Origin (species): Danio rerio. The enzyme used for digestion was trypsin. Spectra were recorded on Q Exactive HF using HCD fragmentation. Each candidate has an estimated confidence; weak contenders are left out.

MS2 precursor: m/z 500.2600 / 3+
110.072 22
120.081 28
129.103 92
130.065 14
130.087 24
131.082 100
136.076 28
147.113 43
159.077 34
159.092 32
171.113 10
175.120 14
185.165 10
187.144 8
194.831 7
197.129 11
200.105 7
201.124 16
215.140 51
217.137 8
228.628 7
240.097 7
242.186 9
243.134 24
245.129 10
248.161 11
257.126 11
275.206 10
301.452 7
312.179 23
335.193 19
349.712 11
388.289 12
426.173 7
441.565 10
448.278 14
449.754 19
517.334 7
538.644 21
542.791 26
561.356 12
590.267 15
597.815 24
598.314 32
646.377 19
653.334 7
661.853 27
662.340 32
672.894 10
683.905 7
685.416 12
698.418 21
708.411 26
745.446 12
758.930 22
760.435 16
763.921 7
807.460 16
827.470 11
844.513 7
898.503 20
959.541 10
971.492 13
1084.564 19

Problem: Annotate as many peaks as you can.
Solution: 147.113: y1 +K, 248.161: y2 +T, 335.193: y3 +S, 448.278: y4 +L, 561.356: y5 +L, 698.418: y6 +H, 349.712: y6 2+, 827.470: y7 +E, 898.503: y8 +A, 449.754: y8 2+, 1084.564: y9 +W, 542.791: y9 2+, 159.077: b2 +SA, 129.103: y1-H2O, 130.087: y1-NH3, 159.092: y3-H2O 2+, 597.815: y10-H2O 2+, 598.314: y10-NH3 2+, 661.853: y11-H2O 2+, 662.340: y11-NH3 2+, 131.082: a2, 200.105: internal-AQ, 201.124: internal-LS, 257.126: internal-QQ, 110.072: immonium H

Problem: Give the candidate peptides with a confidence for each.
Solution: SAQQWAEHLLSTK
Match probability: 99%
Close rivals: none

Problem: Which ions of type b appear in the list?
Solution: b2.